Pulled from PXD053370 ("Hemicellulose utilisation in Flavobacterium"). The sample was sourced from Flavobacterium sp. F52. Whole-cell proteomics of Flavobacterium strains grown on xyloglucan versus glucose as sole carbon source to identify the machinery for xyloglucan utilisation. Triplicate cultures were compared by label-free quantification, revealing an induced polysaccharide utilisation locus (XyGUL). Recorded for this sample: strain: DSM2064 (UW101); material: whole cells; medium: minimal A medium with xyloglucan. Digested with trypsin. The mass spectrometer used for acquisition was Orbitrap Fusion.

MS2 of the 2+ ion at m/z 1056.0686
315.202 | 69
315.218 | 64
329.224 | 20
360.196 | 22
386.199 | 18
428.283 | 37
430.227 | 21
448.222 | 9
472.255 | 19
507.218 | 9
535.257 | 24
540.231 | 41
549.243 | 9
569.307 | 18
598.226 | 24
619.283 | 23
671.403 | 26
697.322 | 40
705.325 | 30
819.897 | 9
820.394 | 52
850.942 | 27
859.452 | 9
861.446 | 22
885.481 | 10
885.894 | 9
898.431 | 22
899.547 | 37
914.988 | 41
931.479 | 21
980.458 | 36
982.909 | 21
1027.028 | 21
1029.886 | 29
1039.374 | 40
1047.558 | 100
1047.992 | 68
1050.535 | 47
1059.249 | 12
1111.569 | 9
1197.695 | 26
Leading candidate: GNLGNITSTGPVTIDKLDPAK (90%)
PTMs: none; Elemental formula: C91H155N25O32; Monoisotopic mass: 2110.1270 Da; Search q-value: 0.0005
Peak labels:
315.202,y3+
430.227,y4+
671.403,y6+
885.481,y17++
569.307,b6+
1111.569,b12+
1047.558,p-NH3++
386.199,int. GNIT